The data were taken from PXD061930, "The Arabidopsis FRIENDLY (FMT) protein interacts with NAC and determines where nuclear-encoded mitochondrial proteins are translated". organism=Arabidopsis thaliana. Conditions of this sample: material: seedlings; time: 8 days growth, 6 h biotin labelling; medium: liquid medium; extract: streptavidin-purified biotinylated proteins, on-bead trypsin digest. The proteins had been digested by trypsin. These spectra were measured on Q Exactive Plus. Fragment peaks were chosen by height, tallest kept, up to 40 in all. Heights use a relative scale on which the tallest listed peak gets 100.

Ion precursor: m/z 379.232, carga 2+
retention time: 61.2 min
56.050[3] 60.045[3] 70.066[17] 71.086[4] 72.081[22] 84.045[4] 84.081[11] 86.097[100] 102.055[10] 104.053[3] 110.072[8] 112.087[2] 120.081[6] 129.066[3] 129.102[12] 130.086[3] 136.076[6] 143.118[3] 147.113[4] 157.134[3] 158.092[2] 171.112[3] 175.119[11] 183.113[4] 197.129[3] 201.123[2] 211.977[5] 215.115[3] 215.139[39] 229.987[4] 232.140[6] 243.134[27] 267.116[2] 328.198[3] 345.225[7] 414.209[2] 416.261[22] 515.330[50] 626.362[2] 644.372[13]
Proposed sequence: LEVALGR (0.99)
Mods: none
Formula: C33H60N10O10
Intensity explained: 75%
Cleavages seen: 6 of 6
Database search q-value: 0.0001
Observed mass: 756.449 Da
Assignments: 72.08 is imm V | 84.05 is imm E-H2O | 86.10 is imm L/I | 102.06 is imm E | 112.09 is imm R-NH3 | 143.12 is int VA-CO | 158.09 is y1-NH3 | 171.11 is int VA | 175.12 is y1 | 215.12 is y2-NH3 | 215.14 is a2 | 232.14 is y2 | 243.13 is b2 | 328.20 is y3-NH3 | 345.23 is y3 | 416.26 is y4 | 515.33 is y5 | 626.36 is y6-H2O | 644.37 is y6